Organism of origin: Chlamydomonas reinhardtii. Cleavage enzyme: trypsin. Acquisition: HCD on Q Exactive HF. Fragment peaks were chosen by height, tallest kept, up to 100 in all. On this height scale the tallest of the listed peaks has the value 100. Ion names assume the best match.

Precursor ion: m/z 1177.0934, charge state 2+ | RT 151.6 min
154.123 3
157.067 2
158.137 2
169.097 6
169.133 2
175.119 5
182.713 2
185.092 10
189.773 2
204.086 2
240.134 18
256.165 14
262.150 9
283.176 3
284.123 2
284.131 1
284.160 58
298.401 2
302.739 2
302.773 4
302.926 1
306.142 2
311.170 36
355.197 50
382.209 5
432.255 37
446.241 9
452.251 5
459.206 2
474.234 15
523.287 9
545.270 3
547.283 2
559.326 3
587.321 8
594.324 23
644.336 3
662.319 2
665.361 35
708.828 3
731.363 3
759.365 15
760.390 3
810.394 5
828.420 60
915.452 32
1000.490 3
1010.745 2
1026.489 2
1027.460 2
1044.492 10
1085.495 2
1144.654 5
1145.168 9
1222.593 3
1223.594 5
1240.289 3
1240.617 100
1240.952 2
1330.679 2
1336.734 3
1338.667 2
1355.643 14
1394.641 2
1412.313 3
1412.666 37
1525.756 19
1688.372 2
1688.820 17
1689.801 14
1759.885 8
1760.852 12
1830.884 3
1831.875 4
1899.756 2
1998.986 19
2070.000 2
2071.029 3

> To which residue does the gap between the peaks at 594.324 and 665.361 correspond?
Gap: 71.037 | Match: alanine (A) | Residue mass: 71.037

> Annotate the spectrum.
169.097 → int AP
175.119 → y1
185.092 → b2
240.134 → int APA
256.165 → a3
262.150 → y2
284.160 → b3
306.142 → int AAY
311.170 → int APAA
355.197 → b4
432.255 → y4
452.251 → b5
474.234 → int PAAAY
523.287 → b6
547.283 → y5
587.321 → int PAAAYL
594.324 → b7
665.361 → b8
731.363 → y7
828.420 → b9
915.452 → y9
1026.489 → y10-H2O
1027.460 → y10-NH3
1044.492 → y10
1222.593 → y12-H2O
1223.594 → y12-NH3
1240.617 → y12
1355.643 → y13
1394.641 → y14-H2O
1412.666 → y14
1525.756 → b16
1688.820 → y16
1830.884 → y18
1831.875 → y18 isotope
1998.986 → y20
2070.000 → y21

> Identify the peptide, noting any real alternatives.
(+42.01)-AAVAPAAAYLGDPVESPPSDGISR - secure

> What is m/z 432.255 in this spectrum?
Assignment for m/z 432.255: y4, i.e. the last 4 residues (GISR), charge 1+.

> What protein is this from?
Uncharacterized protein (CHLRE_04g215750v5, A0A2K3DTR4), residues 2 to 25.

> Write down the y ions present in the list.
y1, y2, y4, y5, y7, y9, y10, y12, y13, y14, y16, y18, y20 and y21.